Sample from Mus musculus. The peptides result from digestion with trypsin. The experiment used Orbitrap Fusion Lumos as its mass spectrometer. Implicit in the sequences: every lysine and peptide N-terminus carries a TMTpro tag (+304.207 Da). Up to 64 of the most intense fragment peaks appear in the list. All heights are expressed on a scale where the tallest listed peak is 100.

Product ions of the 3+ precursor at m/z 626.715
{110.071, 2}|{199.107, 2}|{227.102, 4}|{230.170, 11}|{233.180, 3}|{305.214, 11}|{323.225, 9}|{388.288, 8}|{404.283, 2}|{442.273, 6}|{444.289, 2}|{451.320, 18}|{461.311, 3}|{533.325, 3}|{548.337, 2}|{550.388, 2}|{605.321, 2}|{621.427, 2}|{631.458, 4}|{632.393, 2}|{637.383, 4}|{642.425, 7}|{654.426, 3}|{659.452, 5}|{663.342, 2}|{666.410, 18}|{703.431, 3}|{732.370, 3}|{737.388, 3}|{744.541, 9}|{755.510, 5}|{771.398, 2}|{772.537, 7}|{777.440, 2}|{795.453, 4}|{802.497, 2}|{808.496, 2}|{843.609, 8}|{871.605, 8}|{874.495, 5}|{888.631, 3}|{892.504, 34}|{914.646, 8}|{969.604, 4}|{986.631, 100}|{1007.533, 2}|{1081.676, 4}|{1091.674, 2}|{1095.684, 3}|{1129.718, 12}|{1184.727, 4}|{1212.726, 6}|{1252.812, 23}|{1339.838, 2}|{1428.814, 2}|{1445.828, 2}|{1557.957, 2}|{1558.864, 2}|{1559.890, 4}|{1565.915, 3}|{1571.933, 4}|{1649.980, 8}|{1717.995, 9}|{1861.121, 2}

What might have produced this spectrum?
RVVIVDPETNK (99%)

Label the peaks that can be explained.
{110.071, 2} [n/a]|{199.107, 2} [internal PE-CO]|{227.102, 4} [internal PE]|{230.170, 11} [n/a]|{233.180, 3} [n/a]|{305.214, 11} [intact tag]|{323.225, 9} [n/a]|{388.288, 8} [n/a]|{404.283, 2} [n/a]|{442.273, 6} [n/a]|{444.289, 2} [n/a]|{451.320, 18} [y1]|{461.311, 3} [b1]|{533.325, 3} [n/a]|{548.337, 2} [y2-NH3]|{550.388, 2} [n/a]|{605.321, 2} [n/a]|{621.427, 2} [n/a]|{631.458, 4} [a3]|{632.393, 2} [n/a]|{637.383, 4} [n/a]|{642.425, 7} [b3-NH3]|{654.426, 3} [n/a]|{659.452, 5} [b3]|{663.342, 2} [n/a]|{666.410, 18} [y3]|{703.431, 3} [n/a]|{732.370, 3} [n/a]|{737.388, 3} [n/a]|{744.541, 9} [a4]|{755.510, 5} [b4-NH3]|{771.398, 2} [n/a]|{772.537, 7} [b4]|{777.440, 2} [y4-H2O]|{795.453, 4} [y4]|{802.497, 2} [n/a]|{808.496, 2} [n/a]|{843.609, 8} [a5]|{871.605, 8} [b5]|{874.495, 5} [y5-H2O]|{888.631, 3} [n/a]|{892.504, 34} [y5]|{914.646, 8} [n/a]|{969.604, 4} [b6-NH3]|{986.631, 100} [b6]|{1007.533, 2} [y6]|{1081.676, 4} [n/a]|{1091.674, 2} [n/a]|{1095.684, 3} [n/a]|{1129.718, 12} [n/a]|{1184.727, 4} [a8]|{1212.726, 6} [b8]|{1252.812, 23} [n/a]|{1339.838, 2} [n/a]|{1428.814, 2} [n/a]|{1445.828, 2} [n/a]|{1557.957, 2} [n/a]|{1558.864, 2} [n/a]|{1559.890, 4} [n/a]|{1565.915, 3} [n/a]|{1571.933, 4} [n/a]|{1649.980, 8} [n/a]|{1717.995, 9} [n/a]|{1861.121, 2} [n/a]

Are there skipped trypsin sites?
1 found, after R1.

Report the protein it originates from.
Desmoplakin (Dsp, E9Q557), residues 2477 to 2487.